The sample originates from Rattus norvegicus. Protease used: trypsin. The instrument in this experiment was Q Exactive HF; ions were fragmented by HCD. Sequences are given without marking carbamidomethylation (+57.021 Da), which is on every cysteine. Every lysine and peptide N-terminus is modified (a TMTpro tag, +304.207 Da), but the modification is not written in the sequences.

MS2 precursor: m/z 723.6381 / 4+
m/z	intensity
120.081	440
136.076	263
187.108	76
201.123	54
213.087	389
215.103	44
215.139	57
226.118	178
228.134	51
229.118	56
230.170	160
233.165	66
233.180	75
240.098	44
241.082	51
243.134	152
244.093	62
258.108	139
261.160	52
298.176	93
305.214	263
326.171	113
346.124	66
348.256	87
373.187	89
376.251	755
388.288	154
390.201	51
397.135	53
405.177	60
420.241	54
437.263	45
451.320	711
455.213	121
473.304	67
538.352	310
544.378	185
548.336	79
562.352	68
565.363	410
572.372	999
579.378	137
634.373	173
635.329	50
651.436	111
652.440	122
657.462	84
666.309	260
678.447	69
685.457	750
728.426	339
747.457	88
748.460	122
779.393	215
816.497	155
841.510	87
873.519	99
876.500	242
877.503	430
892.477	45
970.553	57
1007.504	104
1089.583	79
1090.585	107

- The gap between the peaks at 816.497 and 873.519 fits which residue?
  Observed difference: 57.022. Matching residue: glycine (G). Residue mass: 57.021.

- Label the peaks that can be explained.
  [(451.320, "y1"), (565.363, "y2"), (728.426, "y3"), (841.510, "y4"), (970.553, "y5"), (376.251, "b1"), (473.304, "b2"), (572.372, "b3"), (685.457, "b4"), (816.497, "b5"), (873.519, "b6"), (548.336, "y2-NH3"), (348.256, "a1"), (544.378, "a3"), (657.462, "a4"), (187.108, "internal DV-CO"), (215.103, "internal DV"), (215.139, "internal LE-CO"), (228.134, "internal VQ"), (233.165, "internal FL-CO"), (240.098, "internal QE-H2O"), (243.134, "internal LE"), (258.108, "internal QE"), (261.160, "internal FL"), (346.124, "internal TED"), (390.201, "internal EFL"), (405.177, "internal QEF"), (120.081, "imm(F)"), (136.076, "imm(Y)"), (305.214, "whole tag")]

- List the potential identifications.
    APVIMGSTEDVQEFLEIYNK 99%
Looks chimeric with: TIDIEPDIEALLSK (3+, m/z 722.43): y2 538.352, b3 634.373, y3 651.436, b4 747.457, b5 876.500